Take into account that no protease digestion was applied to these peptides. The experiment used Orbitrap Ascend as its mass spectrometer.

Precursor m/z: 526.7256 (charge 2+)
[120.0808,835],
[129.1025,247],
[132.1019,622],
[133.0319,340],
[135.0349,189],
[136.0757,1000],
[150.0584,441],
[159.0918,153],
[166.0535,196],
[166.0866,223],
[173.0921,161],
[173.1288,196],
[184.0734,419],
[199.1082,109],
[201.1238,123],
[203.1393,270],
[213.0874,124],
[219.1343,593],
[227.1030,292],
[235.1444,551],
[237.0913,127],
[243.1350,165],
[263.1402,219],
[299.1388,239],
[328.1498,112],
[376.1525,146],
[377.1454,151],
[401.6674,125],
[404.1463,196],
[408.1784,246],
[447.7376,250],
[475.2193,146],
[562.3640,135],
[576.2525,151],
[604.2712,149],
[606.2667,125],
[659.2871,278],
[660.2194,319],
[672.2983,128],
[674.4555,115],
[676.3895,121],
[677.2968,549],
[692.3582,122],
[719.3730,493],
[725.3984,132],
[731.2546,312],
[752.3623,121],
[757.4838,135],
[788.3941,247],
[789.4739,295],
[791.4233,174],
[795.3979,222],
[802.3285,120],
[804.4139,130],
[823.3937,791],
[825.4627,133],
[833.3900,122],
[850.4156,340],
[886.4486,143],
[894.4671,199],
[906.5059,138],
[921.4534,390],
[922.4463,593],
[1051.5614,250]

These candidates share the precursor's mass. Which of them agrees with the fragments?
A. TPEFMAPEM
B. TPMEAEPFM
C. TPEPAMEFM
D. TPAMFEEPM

A, which is TPEFMAPEM. Counting the matched b and y ions gives 7 for A, 2 for B, 3 for C and 4 for D.

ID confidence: 99%
Assigned peaks: 150.0584 (y1), 376.1525 (y3), 199.1082 (b2), 328.1498 (b3), 475.2193 (b4), 606.2667 (b5), 677.2968 (b6), 659.2871 (b6-H2O), 120.0808 (F immonium)